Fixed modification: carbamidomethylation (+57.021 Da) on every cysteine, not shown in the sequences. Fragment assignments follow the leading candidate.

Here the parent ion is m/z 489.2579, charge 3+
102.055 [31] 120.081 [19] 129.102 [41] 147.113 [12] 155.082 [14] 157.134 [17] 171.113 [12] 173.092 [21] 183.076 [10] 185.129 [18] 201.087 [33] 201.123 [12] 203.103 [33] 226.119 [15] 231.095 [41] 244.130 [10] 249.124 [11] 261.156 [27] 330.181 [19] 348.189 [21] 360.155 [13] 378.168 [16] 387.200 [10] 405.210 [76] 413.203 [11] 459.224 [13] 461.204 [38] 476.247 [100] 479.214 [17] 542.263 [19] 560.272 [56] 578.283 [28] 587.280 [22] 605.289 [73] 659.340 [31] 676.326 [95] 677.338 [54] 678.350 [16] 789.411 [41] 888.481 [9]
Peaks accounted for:
* 147.113 = y1 +K
* 261.156 = y2 +N
* 348.189 = y3 +S
* 405.210 = y4 +G
* 476.247 = y5 +A
* 605.289 = y6 +E
* 676.326 = y7 +A
* 789.411 = y8 +L
* 888.481 = y9 +V
* 231.095 = b2 +TE
* 378.168 = b3 +F
* 479.214 = b4 +T
* 578.283 = b5 +V
* 129.102 = y1-H2O
* 244.130 = y2-NH3
* 330.181 = y3-H2O
* 387.200 = y4-H2O
* 459.224 = y5-NH3
* 587.280 = y6-H2O
* 360.155 = b3-H2O
* 461.204 = b4-H2O
* 560.272 = b5-H2O
* 659.340 = b6-H2O
* 203.103 = a2
* 157.134 = internal LA-CO
* 173.092 = internal AE-CO
* 183.076 = internal AE-H2O
* 185.129 = internal LA
* 201.087 = internal AE
* 201.123 = internal TV
* 249.124 = internal FT
* 102.055 = immonium E
* 120.081 = immonium F
Plausible peptides:
- TEFTVVLAEAGSNK [confident]
Error: +4.0 ppm
Intensity explained: 88%
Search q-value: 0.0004
Organism: Burkholderia thailandensis
Neutral mass: 1464.752 Da

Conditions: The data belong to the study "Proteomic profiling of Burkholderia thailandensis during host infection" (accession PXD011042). Species listed for the study: Homo sapiens and Burkholderia thailandensis. The study applies BONCAT labelling (azidonorleucine incorporated through an engineered methionyl-tRNA synthetase, then biotin click chemistry and streptavidin enrichment) to Burkholderia thailandensis. It profiles the bacterial proteome during infection of A549 human lung epithelial cells and compares it with bacterial monoculture in LB. Input lysates and enriched eluates were analysed, with three biological replicates per condition for the quantitative comparison. The sample: extract: total lysate (input); fraction: gel band 10. Peptides were generated by digestion with trypsin. Analysis was carried out on Q Exactive.